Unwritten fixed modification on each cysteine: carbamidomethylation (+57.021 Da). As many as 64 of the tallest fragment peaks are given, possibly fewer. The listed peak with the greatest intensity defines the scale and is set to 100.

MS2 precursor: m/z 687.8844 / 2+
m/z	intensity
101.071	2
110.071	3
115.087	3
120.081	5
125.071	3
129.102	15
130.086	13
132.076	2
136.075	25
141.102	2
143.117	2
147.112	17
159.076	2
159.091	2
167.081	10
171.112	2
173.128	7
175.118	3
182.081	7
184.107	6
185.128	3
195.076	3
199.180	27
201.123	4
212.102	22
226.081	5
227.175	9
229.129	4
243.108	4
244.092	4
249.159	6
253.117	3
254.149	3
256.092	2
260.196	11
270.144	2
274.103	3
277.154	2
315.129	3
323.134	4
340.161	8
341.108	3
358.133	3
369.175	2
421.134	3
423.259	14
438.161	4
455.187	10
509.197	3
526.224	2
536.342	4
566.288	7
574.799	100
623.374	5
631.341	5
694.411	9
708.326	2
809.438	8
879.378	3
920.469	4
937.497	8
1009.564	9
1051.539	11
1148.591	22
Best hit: ILPNQDASIYLK
Assignment confidence: 99%
Modifications: none
Elemental formula: C63H103N15O19
Calculated monoisotopic mass: 1373.7555 Da
Precursor mass error: -0.9 ppm
Intensity explained: 80%
Precursor neutral mass: 1373.754 Da
Stretches of unproven order: none
Labelled peaks:
147.112 → y1
260.196 → y2
423.259 → y3
536.342 → y4
623.374 → y5
694.411 → y6
809.438 → y7
937.497 → y8
1051.539 → y9
1148.591 → y10
574.799 → y10^2+
631.341 → y11^2+
227.175 → b2
129.102 → y1-H2O
130.086 → y1-NH3
920.469 → y8-NH3
566.288 → y10-NH3^2+
199.180 → a2
159.076 → AS internal
173.128 → SI-CO internal
184.107 → PN-CO internal
201.123 → SI internal
212.102 → PN internal
243.108 → NQ internal
244.092 → QD internal
249.159 → IY-CO internal
256.092 → DAS-H2O internal
274.103 → DAS internal
277.154 → IY internal
315.129 → QDA internal
340.161 → PNQ internal
358.133 → NQD internal
455.187 → PNQD internal
526.224 → PNQDA internal
101.071 → immonium Q
136.075 → immonium Y

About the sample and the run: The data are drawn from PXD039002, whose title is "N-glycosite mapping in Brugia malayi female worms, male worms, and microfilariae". Species sampled: Brugia malayi. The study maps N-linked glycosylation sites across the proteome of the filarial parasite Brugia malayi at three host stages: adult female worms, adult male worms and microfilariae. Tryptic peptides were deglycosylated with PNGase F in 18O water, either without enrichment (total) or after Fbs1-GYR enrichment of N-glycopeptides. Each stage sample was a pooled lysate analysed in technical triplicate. The sample: material: microfilariae; time: microfilariae; treatment: PNGase F deglycosylation in 18O water; extract: total tryptic peptides (no enrichment). The proteins had been digested by trypsin. The instrument was Q Exactive, and the fragmentation method was HCD.